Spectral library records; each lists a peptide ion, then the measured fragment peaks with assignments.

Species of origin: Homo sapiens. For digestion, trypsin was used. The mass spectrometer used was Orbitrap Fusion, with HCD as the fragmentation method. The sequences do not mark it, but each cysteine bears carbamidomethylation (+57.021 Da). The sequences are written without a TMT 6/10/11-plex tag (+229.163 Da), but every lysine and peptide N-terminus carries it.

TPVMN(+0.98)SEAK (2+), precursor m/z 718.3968
<pre>
140.1082,2
158.0916,3
159.1335,2
169.1331,17 "int PV-CO"
173.1495,9
175.1183,4
175.1559,10
176.1591,14
186.1517,4
186.8639,1
188.1590,6
197.1284,12 "int PV"
226.2789,12
226.9778,2
229.1658,2
230.1698,100 "cleaved tag"
244.0915,5
248.1805,5
259.1386,2
259.1960,4
287.1906,20
302.2202,2
303.1801,3
303.2220,37 "a1+"
313.2052,2
328.1692,3 "int PVM"
330.2146,3
331.2172,63 "b1+"
332.1047,2
343.1594,5
345.1951,2
376.2745,20 "y1+"
384.2423,5
443.1938,5 "int PVMN(+0.98)"
447.3131,24 "y2+"
475.3069,2
499.3423,7 "a3+"
527.3381,15 "b3+"
553.7900,2
558.3408,2 "y3-H2O+"
576.3553,9 "y3+"
576.4467,2
621.2766,2
622.2954,2
630.3827,4 "a4+"
645.3712,3 "y4-H2O+"
646.3839,2
658.3806,10 "b4+"
662.3789,4
663.3865,73 "y4+"
675.3893,2
676.3899,3
686.3990,2
686.8880,6
696.3799,7
700.3810,4
709.3906,5 "precursor-H2O++"
732.4089,4
743.3837,2
760.3897,2
761.3824,3 "y5-NH3+"
773.4043,28 "b5+"
778.2386,2
778.4136,37 "y5+"
891.4310,3
909.4514,25 "y6+"
948.4438,4
949.4331,4
951.4409,3
989.4863,5 "b7+"
1008.5223,6 "y7+"
1060.5134,4 "b8+"
1078.5426,3
1087.5703,4 "y8-H2O+"
1105.5725,43 "y8+"
1206.6169,6
1232.6194,2
1234.6232,2
1243.5745,2
1277.6595,9
1278.6656,16
</pre>
Probability correct: 99%

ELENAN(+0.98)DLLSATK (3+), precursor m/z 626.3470
<pre>
120.0805,13
136.0754,10
155.0814,3
158.0925,3
159.0910,8
175.1194,9
175.1563,3
183.1129,3 "int LS-H2O"
183.1489,18
187.0705,4 "int AN(+0.98)"
188.1598,4
201.1242,8 "int LS"
211.1440,4
226.2485,3
226.2790,14
229.1210,3
230.1699,67 "cleaved tag"
231.0621,3 "int N(+0.98)D"
248.1808,13
251.1486,3
252.1069,3
302.0986,4 "int AN(+0.98)D"
315.2590,3
326.1714,15
330.2715,3
343.2547,5
358.1952,4
359.2099,11 "b1+"
370.7342,6
376.2749,51 "y1+"
393.7153,7
397.2048,5
399.1187,3
410.1809,3
410.7211,3
430.2862,3
433.2966,6
438.1744,3
444.2992,4 "a2+"
447.3146,3
454.2816,4 "b2-H2O+"
454.7612,3
459.3119,3 "y2-H2O+"
472.2951,22 "b2+"
477.3234,38 "y2+"
477.8134,4
487.3078,3
490.3180,30
500.2278,3
500.7796,4
505.3180,3
512.2640,4
512.3478,5
520.7891,7
523.3469,3
530.3463,4 "y3-H2O+"
548.2679,3
548.3615,28 "y3+"
554.8534,14
573.3497,4 "a3+"
576.3737,8
577.3305,4
590.3718,6
592.3488,3
601.3385,28 "b3+"
603.4030,23
616.8502,3
617.3813,18 "y4-H2O+"
617.8535,3
618.3767,4
620.3188,5
634.3855,5
635.3920,55 "y4+"
635.5254,3
648.3060,6
715.3826,30 "b4+"
730.4644,4 "y5-H2O+"
740.4639,12
748.4780,14 "y5+"
749.4655,3
761.3862,3
786.4197,8 "b5+"
803.4367,3
833.4270,3
854.5098,5
884.4207,3 "b6-NH3+"
901.4427,8 "b6+"
944.5007,3
998.4615,3 "b7-H2O+"
999.4543,4 "b7-NH3+"
1015.4810,4
1016.4724,100 "b7+"
1040.5665,3
1093.6362,5
1094.6315,5
1095.5996,3
1096.6566,3
1101.5636,4
1129.5437,13
1130.5709,6
</pre>
Probability correct: 99%

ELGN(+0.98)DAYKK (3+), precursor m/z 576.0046
<pre>
136.0758,33 "imm. Y"
145.0599,4
156.1232,7
157.1325,8
158.0921,6
173.1500,5
175.1192,24
175.1568,8
176.1592,9
188.1590,8
226.2635,22
226.2937,6
230.1401,5
230.1698,100 "cleaved tag"
235.1071,7
248.1797,12
261.8088,7
304.1775,6
316.2149,7
321.1532,7
321.1956,5
326.6900,13
331.2170,13 "a1+"
344.2095,4
357.5280,4
359.2128,28 "b1+"
362.8659,14
367.2677,4 "y2++"
372.1974,14
376.2747,39 "y1+"
378.2144,4
380.2528,8
392.2094,59
400.5598,5
440.7355,31
444.3014,6 "a2+"
448.8042,4 "y3++"
472.3009,19 "b2+"
475.2686,6
484.3205,39 "y4++"
489.2608,37
510.2646,20
526.3197,6
529.3153,10 "b3+"
535.8192,5
541.8316,33 "y5++"
543.7781,29
543.8738,13
544.3386,91
547.3326,5
555.6692,4
557.7911,36
562.3495,6
570.0099,6 "precursor-H2O+++"
599.3461,7 "y6++"
599.8502,9 "y6++ iso1"
625.2961,6
627.8608,9 "y7++"
644.3439,30 "b4+"
661.4191,5
675.8713,5 "b8++"
684.4025,11 "y8++"
684.8939,13
707.4025,4
723.8793,6
726.3384,18
735.3815,4
748.9199,8
759.3674,18 "b5+"
775.9374,5
776.4300,9
776.9395,9
783.4145,4
784.4407,23
784.9410,44
785.4421,59
810.5111,6
811.5073,9
839.4188,6
910.4589,15
924.5229,4
925.5370,8
926.5482,10
928.5569,7
930.5380,17
966.5146,4
993.4962,6
994.5263,5
996.5531,4
1073.5216,10
1098.5907,5
1209.6610,4
1210.6445,4
1212.6792,7
1409.7413,6
1410.7198,4
1411.7491,13
1413.7549,8
1415.7357,9
1417.7458,10
</pre>
Probability correct: 99%

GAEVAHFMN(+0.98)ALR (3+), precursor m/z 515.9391
<pre>
120.0802,19 "imm. F"
137.7685,3
143.1174,4 "int VA-CO"
156.1119,3
157.1329,6
158.0921,13 "y1-NH3+"
171.1121,3 "int VA"
175.1184,37 "y1+"
181.1081,4 "int AH-CO"
184.5823,3
201.0870,3 "int AE"
203.1189,10
209.1036,5 "int AH"
226.2615,16
226.2905,7
228.1686,3
230.1702,24 "cleaved tag"
240.0975,5
241.0813,7
257.1390,12 "int HF-CO"
271.1768,11 "y2-NH3+"
272.1680,7
285.1338,9 "int HF"
287.1906,3 "b1+"
288.2029,4 "y2+"
300.1544,3 "int AEV"
301.2051,14
330.2336,5 "a2+"
336.6912,7
342.2137,5 "y3-NH3+"
345.2058,3
356.1702,3 "int AHF"
358.2286,17 "b2+"
359.2390,71 "y3+"
365.3492,3
376.2751,27
383.7232,8
388.2372,3
397.7212,14 "b6++"
414.2912,35
428.2579,6
445.2200,5 "y7++"
447.3127,47
457.2433,9 "y4-NH3+"
459.2745,14 "a3+"
474.2662,38 "y4+"
486.2740,4
487.2703,86 "b3+"
487.3562,6
518.3484,72
543.3326,56
558.3416,19 "a4+"
570.6265,3
585.3466,5
586.3388,75 "b4+"
594.2825,3 "b9++"
594.7878,3 "y10++"
605.3059,35 "y5+"
617.4185,23
629.3831,15 "a5+"
644.3790,13
657.3758,100 "b5+"
671.3771,5
672.3746,53
689.3981,15
711.5848,3
748.4520,5
752.3741,37 "y6+"
754.4036,5
772.4389,21
773.4308,5
799.4280,4
800.4328,94
889.4266,10 "y7+"
903.4725,4
914.4434,4
931.4681,17
960.4695,4 "y8+"
</pre>
Probability correct: 99%